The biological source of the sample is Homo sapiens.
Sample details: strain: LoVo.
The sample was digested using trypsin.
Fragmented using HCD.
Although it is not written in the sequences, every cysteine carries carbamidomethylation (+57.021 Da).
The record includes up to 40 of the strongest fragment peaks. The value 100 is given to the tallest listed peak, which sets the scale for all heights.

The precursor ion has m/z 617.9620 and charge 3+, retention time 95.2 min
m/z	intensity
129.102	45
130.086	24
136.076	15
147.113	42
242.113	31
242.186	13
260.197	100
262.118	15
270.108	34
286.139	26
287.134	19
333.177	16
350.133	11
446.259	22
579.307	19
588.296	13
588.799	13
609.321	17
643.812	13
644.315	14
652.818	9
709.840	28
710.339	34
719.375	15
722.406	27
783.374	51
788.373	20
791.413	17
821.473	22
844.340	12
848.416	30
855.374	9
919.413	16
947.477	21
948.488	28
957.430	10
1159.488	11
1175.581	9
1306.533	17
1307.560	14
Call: [Carbamyl]-DKFNECGHVLYADIK
ID confidence: very high
Mods: carbamylation on the N-terminus; Mass error: +1.1 ppm; Bond coverage: 10 of 14; Source protein: Heterogeneous nuclear ribonucleoprotein M (HNRNPM, P52272); Location: 671-685; Neutral mass: 1850.864 Da
Peak annotations: 147.11 y1, 260.20 y2, 446.26 y4, 609.32 y5, 722.41 y6, 821.47 y7, 1175.58 y10, 588.30 y10 2+, 652.82 y11 2+, 709.84 y12 2+, 783.37 y13 2+, 287.13 b2, 129.10 y1-H2O, 130.09 y1-NH3, 242.19 y2-H2O, 643.81 y11-H2O 2+, 270.11 b2-NH3, 262.12 FN internal, 350.13 YAD internal, 136.08 imm. Y, 588.80 y10 2+ iso1, 644.32 y11-H2O 2+ iso1, 710.34 y12 2+ iso1